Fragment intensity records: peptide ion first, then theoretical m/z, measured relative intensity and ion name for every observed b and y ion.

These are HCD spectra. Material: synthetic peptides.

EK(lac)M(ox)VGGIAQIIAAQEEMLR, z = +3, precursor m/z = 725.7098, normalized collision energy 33
picco 175.119 int. 1374 y_1
picco 274.647 int. 44 y_4^2
picco 288.203 int. 603 y_2
picco 317.149 int. 93 b_5^2
picco 330.166 int. 576 b_2
picco 345.660 int. 245 b_6^2
picco 402.202 int. 1161 b_7^2
picco 403.197 int. 224 y_6^2
picco 419.243 int. 922 y_3
picco 437.721 int. 2239 b_8^2
picco 438.716 int. 207 y_7^2
picco 474.234 int. 262 y_8^2
picco 477.201 int. 450 b_3
picco 501.750 int. 480 b_9^2
picco 530.776 int. 91 y_9^2
picco 548.286 int. 1343 y_4
picco 558.292 int. 496 b_10^2
picco 576.270 int. 400 b_4
picco 614.834 int. 107 b_11^2
picco 633.291 int. 334 b_5
picco 677.329 int. 1863 y_5
picco 690.313 int. 1948 b_6
picco 803.397 int. 3471 b_7
picco 805.387 int. 2553 y_6
picco 874.434 int. 1543 b_8
picco 876.424 int. 6454 y_7
picco 947.461 int. 9999 y_8
picco 1002.492 int. 2495 b_9
picco 1060.546 int. 6508 y_9
picco 1115.577 int. 821 b_10
picco 1173.630 int. 1869 y_10
picco 1228.661 int. 49 b_11
picco 1301.688 int. 462 y_11
picco 1372.725 int. 171 y_12

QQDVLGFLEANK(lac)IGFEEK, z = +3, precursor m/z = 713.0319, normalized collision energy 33
picco 147.113 int. 2563 y_1
picco 257.124 int. 1098 b_2
picco 276.155 int. 1990 y_2
picco 372.151 int. 622 b_3
picco 405.198 int. 1103 y_3
picco 461.748 int. 529 y_7^2
picco 471.220 int. 1095 b_4
picco 552.266 int. 1557 y_4
picco 554.288 int. 352 y_9^2
picco 584.304 int. 410 b_5
picco 609.288 int. 9999 y_5
picco 641.325 int. 2217 b_6
picco 722.372 int. 6420 y_6
picco 788.394 int. 3405 b_7
picco 883.472 int. 492 y_15^2
picco 901.478 int. 1037 b_8
picco 922.488 int. 2384 y_7
picco 1036.531 int. 3254 y_8
picco 1107.568 int. 3347 y_9
picco 1215.600 int. 814 b_11
picco 1236.611 int. 1804 y_10

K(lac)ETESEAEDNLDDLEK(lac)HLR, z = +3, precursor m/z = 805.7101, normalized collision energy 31
picco 175.119 int. 9999 y_1
picco 288.203 int. 4445 y_2
picco 313.193 int. 2057 y_4^2
picco 330.166 int. 8056 b_2
picco 388.669 int. 280 b_6^2
picco 425.262 int. 5424 y_3
picco 431.214 int. 6860 b_3
picco 434.256 int. 1950 y_6^2
picco 491.769 int. 1055 y_7^2
picco 546.222 int. 2489 b_9^2
picco 560.256 int. 3017 b_4
picco 603.244 int. 407 b_10^2
picco 605.825 int. 436 y_9^2
picco 625.378 int. 6284 y_4
picco 647.288 int. 1644 b_5
picco 720.360 int. 1005 y_11^2
picco 754.421 int. 5668 y_5
picco 784.881 int. 469 y_12^2
picco 820.400 int. 4033 y_13^2
picco 831.355 int. 93 b_14^2
picco 884.921 int. 1216 y_14^2
picco 928.437 int. 3337 y_15^2
picco 976.411 int. 630 b_8
picco 982.532 int. 4873 y_7
picco 992.958 int. 1027 y_16^2
picco 995.934 int. 328 b_16^2
picco 1043.482 int. 2130 y_17^2
picco 1091.438 int. 536 b_9
picco 1097.559 int. 4975 y_8
picco 1108.004 int. 1472 y_18^2
picco 1210.643 int. 2036 y_9
picco 1324.686 int. 3330 y_10
picco 1439.713 int. 316 y_11
picco 1568.755 int. 995 y_12

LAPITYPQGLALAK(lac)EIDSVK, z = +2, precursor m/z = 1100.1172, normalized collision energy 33
picco 147.113 int. 642 y_1
picco 185.128 int. 511 b_2
picco 282.181 int. 1711 b_3
picco 333.213 int. 562 y_3
picco 395.265 int. 405 b_4
picco 448.240 int. 670 y_4
picco 496.313 int. 481 b_5
picco 561.324 int. 660 y_5
picco 659.376 int. 388 b_6
picco 690.367 int. 1107 y_6
picco 756.429 int. 290 b_7
picco 770.933 int. 1991 y_14^2
picco 852.464 int. 333 y_15^2
picco 890.483 int. 1709 y_7
picco 941.509 int. 165 b_9
picco 961.520 int. 2197 y_8
picco 1008.057 int. 220 y_18^2
picco 1074.604 int. 1479 y_9
picco 1125.630 int. 203 b_11
picco 1145.641 int. 2054 y_10
picco 1258.725 int. 550 y_11
picco 1315.747 int. 2372 y_12
picco 1443.805 int. 633 y_13
picco 1540.858 int. 9999 y_14
picco 1703.921 int. 1169 y_15
picco 1804.969 int. 1086 y_16